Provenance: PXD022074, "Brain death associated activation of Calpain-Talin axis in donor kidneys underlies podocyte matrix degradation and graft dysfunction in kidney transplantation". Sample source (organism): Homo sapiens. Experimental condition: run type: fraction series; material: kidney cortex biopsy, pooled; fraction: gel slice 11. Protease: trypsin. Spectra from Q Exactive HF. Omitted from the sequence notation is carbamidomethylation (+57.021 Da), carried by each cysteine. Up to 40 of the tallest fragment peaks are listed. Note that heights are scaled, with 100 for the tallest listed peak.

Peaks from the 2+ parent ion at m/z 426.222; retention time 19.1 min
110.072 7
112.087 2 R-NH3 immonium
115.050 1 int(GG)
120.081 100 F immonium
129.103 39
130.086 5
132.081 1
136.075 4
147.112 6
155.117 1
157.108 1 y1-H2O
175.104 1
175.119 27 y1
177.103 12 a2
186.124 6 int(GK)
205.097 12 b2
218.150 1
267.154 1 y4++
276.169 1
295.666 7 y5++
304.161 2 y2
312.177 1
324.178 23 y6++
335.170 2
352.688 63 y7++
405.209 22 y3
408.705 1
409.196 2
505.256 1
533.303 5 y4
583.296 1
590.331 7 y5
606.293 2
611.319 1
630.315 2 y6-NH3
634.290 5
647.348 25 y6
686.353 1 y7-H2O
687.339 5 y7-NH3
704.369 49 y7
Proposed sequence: FGGGKTER, probability 0.99
Formula: C36H58N12O12; Calculated monoisotopic mass: 850.4297 Da; Cleavages seen: 7 of 7; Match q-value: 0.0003; Source protein: Complement component C8 alpha chain (C8A, P07357); Residues: 402-409